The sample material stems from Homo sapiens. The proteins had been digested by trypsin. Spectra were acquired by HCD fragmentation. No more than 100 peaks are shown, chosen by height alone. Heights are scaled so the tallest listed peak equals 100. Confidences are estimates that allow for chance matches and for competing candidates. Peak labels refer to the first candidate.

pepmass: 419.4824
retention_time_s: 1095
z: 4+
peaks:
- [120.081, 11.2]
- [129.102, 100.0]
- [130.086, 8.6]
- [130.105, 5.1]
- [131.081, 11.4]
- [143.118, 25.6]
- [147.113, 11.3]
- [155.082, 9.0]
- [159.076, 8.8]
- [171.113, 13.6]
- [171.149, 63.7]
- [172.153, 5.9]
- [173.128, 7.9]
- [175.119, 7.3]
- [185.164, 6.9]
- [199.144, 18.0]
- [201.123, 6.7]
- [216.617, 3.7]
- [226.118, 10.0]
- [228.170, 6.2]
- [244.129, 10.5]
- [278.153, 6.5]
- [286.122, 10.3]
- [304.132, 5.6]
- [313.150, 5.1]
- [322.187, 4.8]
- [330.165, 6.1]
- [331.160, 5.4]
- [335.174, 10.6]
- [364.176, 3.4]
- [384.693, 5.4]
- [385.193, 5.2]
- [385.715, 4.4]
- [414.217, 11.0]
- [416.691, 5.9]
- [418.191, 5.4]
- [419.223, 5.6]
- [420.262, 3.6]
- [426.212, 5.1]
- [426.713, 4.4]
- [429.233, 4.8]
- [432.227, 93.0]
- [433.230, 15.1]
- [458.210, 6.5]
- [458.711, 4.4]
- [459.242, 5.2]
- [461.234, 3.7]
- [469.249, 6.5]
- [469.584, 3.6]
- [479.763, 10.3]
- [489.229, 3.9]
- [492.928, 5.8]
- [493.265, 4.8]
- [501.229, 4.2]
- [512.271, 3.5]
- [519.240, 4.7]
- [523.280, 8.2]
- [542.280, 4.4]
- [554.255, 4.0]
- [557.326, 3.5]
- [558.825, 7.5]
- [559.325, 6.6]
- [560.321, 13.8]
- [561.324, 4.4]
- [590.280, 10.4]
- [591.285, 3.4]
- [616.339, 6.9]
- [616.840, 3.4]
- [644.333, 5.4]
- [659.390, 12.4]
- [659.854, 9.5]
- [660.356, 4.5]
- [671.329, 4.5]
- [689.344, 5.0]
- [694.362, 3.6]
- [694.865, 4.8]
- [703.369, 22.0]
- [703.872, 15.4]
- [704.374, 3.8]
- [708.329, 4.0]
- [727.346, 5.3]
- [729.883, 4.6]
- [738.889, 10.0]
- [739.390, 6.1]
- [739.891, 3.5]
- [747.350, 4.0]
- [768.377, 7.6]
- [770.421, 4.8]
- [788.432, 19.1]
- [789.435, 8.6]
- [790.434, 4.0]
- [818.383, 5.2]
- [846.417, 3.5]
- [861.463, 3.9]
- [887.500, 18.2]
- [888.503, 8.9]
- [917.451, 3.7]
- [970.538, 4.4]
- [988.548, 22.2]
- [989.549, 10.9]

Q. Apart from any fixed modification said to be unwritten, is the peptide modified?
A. None.

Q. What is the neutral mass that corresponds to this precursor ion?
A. The calculation (m/z − 1.00728) × 4 returns 1673.900 Da.

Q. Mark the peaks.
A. 147.113 (y1), 278.153 (y2), 335.174 (y3), 432.227 (y4), 216.617 (y4^2+), 560.321 (y5), 659.390 (y6), 788.432 (y7), 887.500 (y8), 988.548 (y9), 558.825 (y10^2+), 616.339 (y11^2+), 659.854 (y12^2+), 703.369 (y13^2+), 469.249 (y13^3+), 738.889 (y14^2+), 492.928 (y14^3+), 199.144 (b2), 129.102 (y1-H2O), 130.086 (y1-NH3), 414.217 (y4-H2O), 770.421 (y7-H2O), 385.715 (y7-H2O^2+), 970.538 (y9-H2O), 694.362 (y13-H2O^2+), 729.883 (y14-H2O^2+), 171.149 (a2), 131.081 (int. AS-CO), 143.118 (int. VA-CO), 155.082 (int. PG), 159.076 (int. AS), 171.113 (int. VA), 173.128 (int. TV-CO), 201.123 (int. TV), 228.170 (int. VK), 244.129 (int. DK), 286.122 (int. PGM), 313.150 (int. SDK-H2O), 330.165 (int. TVE), 331.160 (int. SDK), 418.191 (int. SSDK), 429.233 (int. TVEV), 130.105 (y1-H2O 13C), 172.153 (a2 13C), 433.230 (y4 13C), 469.584 (y13^3+ 13C), 493.265 (y14^3+ 13C), 559.325 (y10^2+ 13C), 561.324 (y5 13C), 616.840 (y11^2+ 13C), 660.356 (y12^2+ 13C), 694.865 (y13-H2O^2+ 13C), 703.872 (y13^2+ 13C), 704.374 (y13^2+ 13C2), 739.390 (y14^2+ 13C), 739.891 (y14^2+ 13C2), 789.435 (y7 13C), 790.434 (y7 13C2), 888.503 (y8 13C), 989.549 (y9 13C)

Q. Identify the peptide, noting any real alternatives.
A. VVASSDKTVEVKPGMK - very high

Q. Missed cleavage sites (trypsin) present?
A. After K7; 1 in total.

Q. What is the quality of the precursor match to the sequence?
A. That is an error of -1.0 ppm, since the calculated m/z is 419.4828.

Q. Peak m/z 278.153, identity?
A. The ion y2 gives the peak at m/z 278.153; it corresponds to the last 2 residues (MK), charge 1+.